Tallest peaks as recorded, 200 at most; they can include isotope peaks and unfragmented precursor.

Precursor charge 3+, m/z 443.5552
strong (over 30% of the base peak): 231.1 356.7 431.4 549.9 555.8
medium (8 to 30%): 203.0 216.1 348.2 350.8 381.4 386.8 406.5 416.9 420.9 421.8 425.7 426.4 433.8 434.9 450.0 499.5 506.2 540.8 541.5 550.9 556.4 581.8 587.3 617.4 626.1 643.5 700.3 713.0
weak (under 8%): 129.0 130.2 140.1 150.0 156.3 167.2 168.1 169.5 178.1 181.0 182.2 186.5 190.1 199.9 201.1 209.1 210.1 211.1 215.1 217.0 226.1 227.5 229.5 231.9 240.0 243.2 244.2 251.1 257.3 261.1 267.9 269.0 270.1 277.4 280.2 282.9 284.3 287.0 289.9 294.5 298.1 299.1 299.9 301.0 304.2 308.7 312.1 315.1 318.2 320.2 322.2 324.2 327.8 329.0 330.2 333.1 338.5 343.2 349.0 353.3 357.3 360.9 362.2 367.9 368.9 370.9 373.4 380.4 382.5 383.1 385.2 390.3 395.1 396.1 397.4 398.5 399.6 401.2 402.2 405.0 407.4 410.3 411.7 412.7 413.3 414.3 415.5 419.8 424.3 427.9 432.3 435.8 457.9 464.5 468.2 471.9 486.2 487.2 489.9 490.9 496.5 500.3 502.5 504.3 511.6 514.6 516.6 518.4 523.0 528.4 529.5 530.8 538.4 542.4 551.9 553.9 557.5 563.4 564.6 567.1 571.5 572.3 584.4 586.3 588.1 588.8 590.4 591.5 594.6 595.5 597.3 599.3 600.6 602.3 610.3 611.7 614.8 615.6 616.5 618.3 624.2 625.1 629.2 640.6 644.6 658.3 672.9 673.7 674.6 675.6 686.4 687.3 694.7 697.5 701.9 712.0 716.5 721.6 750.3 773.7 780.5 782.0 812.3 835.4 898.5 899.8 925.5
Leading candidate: TESISVPTSDHR (0.99)
PTMs: none; Molecular formula: C54H89N17O22; Precursor mass error: +5.2 ppm; Matched intensity: 27%; Backbone bonds with an ion: 6 of 11; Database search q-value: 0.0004; Organism: Homo sapiens; Stretches of unproven order: T1-E2, P7-D10, H11-R12
Annotated peaks: 312.1 y2, 356.7 y6^2, 406.5 y7^2, 898.5 y8, 450.0 y8^2, 506.2 y9^2, 549.9 y10^2, 231.1 b2, 318.2 b3, 431.4 b4, 617.4 b6, 203.0 a2, 432.3 b4 iso1

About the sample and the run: Sample source (organism): Homo sapiens. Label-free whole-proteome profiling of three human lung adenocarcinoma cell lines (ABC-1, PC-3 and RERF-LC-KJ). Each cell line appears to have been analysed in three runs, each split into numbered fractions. Experimental condition: strain: ABC-1; material: cells; health: lung adenocarcinoma. The digestion used trypsin. MS instrument: LTQ Orbitrap | fragmentation: CID. Fragments were measured at unit resolution, so match them within 0.5 m/z.